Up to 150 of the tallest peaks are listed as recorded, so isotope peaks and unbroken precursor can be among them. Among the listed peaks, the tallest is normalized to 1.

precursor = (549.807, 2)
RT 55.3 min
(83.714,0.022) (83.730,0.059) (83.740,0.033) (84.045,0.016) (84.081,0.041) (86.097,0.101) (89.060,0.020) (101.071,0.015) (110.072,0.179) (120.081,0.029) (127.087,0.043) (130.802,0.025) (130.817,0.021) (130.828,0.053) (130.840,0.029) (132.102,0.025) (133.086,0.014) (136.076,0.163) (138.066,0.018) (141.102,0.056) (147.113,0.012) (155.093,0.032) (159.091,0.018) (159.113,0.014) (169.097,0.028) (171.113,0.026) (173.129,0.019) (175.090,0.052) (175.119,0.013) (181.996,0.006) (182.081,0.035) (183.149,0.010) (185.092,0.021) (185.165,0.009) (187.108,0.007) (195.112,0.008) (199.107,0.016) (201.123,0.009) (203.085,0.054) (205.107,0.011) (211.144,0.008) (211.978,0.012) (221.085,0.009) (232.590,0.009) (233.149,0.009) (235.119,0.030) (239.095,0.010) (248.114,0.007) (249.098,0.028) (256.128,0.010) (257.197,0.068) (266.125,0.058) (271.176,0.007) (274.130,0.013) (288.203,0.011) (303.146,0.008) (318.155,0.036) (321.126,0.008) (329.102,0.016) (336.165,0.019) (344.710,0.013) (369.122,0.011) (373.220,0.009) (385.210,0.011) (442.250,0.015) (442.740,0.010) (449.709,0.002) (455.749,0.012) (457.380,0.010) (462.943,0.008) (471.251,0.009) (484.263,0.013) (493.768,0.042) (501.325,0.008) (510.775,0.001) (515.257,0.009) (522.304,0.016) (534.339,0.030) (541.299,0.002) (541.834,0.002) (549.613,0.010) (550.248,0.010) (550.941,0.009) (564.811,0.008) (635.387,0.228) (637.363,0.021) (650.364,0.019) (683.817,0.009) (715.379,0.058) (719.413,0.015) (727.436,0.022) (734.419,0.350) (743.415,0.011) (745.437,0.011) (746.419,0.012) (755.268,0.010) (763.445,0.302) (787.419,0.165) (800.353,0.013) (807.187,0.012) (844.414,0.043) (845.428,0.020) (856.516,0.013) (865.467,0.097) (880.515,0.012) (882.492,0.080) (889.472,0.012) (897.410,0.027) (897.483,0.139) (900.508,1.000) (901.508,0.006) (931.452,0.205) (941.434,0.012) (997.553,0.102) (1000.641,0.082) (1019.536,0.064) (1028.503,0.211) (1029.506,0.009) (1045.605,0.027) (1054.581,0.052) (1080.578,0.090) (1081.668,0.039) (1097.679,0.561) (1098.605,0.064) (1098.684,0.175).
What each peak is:
132.102 y(1)
288.203 y(2)
534.339 y(4)
635.387 y(5)
763.445 y(6)
900.508 y(7)
997.553 y(8)
199.107 b(2)
336.165 b(3)
484.263 b(8)++
271.176 y(2)-NH3
745.437 y(6)-H2O
746.419 y(6)-NH3
373.220 y(6)-H2O++
882.492 y(7)-H2O
318.155 b(3)-H2O
171.113 a(2)
1098.605 precursor
84.045 imm(Q-NH3)
86.097 imm(L/I)
101.071 imm(Q)
110.072 imm(H)
120.081 imm(F)
901.508 y(7) isotope
Interpretation: TPHQTFVRL (99%)
PTMs: none
Calculated monoisotopic mass: 1097.5982 Da
Matched intensity: 36%
Order not shown by the fragments: F6-V7

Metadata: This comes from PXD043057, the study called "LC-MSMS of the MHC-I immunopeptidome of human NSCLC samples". Organism: Homo sapiens. Sample details: material: lung tumor tissue; clinical group: non-small cell lung carcinoma; extract: MHC class I immunoprecipitation (W6/32), eluted peptides. Protease digestion: not performed. The data come from orbitrap.